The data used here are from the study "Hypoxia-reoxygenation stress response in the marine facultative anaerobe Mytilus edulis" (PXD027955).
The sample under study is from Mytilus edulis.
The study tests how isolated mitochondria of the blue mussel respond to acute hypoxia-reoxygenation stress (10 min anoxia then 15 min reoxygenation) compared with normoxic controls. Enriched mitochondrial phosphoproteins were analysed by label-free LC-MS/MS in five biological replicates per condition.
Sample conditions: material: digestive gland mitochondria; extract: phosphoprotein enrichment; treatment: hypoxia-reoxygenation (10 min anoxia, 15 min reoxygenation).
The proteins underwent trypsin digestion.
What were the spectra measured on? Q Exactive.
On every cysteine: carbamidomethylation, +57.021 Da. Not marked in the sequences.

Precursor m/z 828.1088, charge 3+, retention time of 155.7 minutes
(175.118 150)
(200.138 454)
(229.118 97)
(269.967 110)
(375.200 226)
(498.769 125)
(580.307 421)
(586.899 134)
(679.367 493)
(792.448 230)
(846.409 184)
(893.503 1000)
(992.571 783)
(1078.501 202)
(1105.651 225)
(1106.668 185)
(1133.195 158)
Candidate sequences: {"NLFSAAQLTAECAIVTLVYLER": "90%"}
Molecular formula: C111H180N28O34S
Monoisotopic mass: 2481.2937 Da
Intensity explained: 77%
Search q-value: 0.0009
Protein's organism: Mytilus edulis
Neutral mass: 2481.305 Da
Residues the ladder does not order: N1-F3, S4-A13, Y19-E21
Ions assigned: y7 = 893.503, y8 = 992.571, y5 = 679.367, a2 = 200.138, y4 = 580.307, y6 = 792.448, b3 = 375.200, y9 = 1105.651, y1 = 175.118